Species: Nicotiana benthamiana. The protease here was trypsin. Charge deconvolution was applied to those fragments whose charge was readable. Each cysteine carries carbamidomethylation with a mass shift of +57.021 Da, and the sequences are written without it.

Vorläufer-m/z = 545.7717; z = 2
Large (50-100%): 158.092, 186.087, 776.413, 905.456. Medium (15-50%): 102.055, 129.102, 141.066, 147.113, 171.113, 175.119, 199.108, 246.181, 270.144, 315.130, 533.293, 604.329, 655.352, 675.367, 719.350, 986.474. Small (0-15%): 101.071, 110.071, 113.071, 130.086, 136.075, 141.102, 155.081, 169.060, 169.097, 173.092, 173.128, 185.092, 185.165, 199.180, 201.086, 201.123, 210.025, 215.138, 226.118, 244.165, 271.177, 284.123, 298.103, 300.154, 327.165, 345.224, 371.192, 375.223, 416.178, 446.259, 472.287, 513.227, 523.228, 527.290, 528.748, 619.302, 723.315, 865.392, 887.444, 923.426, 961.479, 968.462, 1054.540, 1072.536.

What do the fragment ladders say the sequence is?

Precursor m/z 545.7717, charge 2+, neutral mass 1089.529 Da.

y series, C-terminal residue first, counted from water plus a proton (19.018):
y1 147.113: +128.095 = K
y2 246.181: +99.068 = V
y3 375.223: +129.042 = perhaps E
y4 446.259: +71.036 = A
y5 533.293: +87.034 = S
y6 604.329: +71.036 = A
y7 675.367: +71.038 = A
y8 776.413: +101.046 = T
y9 905.456: +129.043 = E
From the final y ion to the whole peptide (MH+): 185.08 = possibly A + N, or G + Q

b fragments, read from the N-terminus, starting with one proton (1.007):
b2 186.087: +185.080 = possibly A + N, or G + Q
b3 315.130: +129.043 = E
b4 416.178: +101.048 = T

That gives [185.080]ETAASA[129.042]VK; these steps do not settle the rest.

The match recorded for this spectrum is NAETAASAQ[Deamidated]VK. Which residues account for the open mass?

185.080 Da is NA, whose residues add up to 185.080.
129.042 Da is Q[Deamidated], whose residues add up to 129.043.
The whole peptide comes to 1089.530 Da, against 1089.529 measured.

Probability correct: 99%
Fragment ions: {"Imm-E": 102.055, "y1-H2O": 129.102, "y1-NH3": 130.086, "y1": 147.113, "int(TA-H2O)": 155.081, "a2": 158.092, "b2-NH3": 169.060, "int(TA)": 173.092, "b2": 186.087, "int(AE)": 201.086, "y2": 246.181, "b3-NH3": 298.103, "int(AQ[Deamidated]V)": 300.154, "b3": 315.130, "y3": 375.223, "b4": 416.178, "y4": 446.259, "y5": 533.293, "y6": 604.329, "y7": 675.367, "y8": 776.413, "y9-H2O": 887.444, "y9": 905.456}